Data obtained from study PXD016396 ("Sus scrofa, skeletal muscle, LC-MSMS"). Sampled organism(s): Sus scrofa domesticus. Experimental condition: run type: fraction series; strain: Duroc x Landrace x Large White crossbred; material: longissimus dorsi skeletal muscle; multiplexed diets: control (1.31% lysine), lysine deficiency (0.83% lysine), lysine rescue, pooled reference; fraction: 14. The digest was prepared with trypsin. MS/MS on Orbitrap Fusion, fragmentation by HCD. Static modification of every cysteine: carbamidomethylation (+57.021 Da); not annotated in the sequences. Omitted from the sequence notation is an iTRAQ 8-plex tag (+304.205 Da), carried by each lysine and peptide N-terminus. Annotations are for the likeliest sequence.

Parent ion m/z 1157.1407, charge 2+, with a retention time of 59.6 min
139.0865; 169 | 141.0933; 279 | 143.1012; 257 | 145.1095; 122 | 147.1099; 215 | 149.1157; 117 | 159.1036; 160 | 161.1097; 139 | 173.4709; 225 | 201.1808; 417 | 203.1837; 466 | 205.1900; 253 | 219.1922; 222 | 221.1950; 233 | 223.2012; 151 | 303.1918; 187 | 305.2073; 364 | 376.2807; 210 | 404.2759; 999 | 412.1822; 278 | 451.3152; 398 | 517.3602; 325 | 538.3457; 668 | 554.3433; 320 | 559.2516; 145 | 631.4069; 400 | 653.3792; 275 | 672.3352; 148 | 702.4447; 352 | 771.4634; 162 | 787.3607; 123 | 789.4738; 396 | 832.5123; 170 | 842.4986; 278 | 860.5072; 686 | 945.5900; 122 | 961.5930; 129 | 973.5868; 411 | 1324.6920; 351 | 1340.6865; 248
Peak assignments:
451.3152	y(1) +K
538.3457	y(2) +S
653.3792	y(3) +D
1340.6865	y(9)
404.2759	b(1) +V
517.3602	b(2) +L
631.4069	b(3) +N
702.4447	b(4) +A
789.4738	b(5) +S
860.5072	b(6) +A
973.5868	b(7) +I
771.4634	b(5)-H2O
842.4986	b(6)-H2O
376.2807	a(1)
832.5123	a(6)
945.5900	a(7)
412.1822	int(PEGQ)
305.2073	tag ion
Peptide: VLNASAIPEGQYIDSK (confidence 0.99)
Modified residues: only the fixed ones; Theoretical neutral mass: 2312.2837 Da; Precursor mass error: -7.3 ppm; Neutral mass: 2312.267 Da; Order not shown by the fragments: P8-I13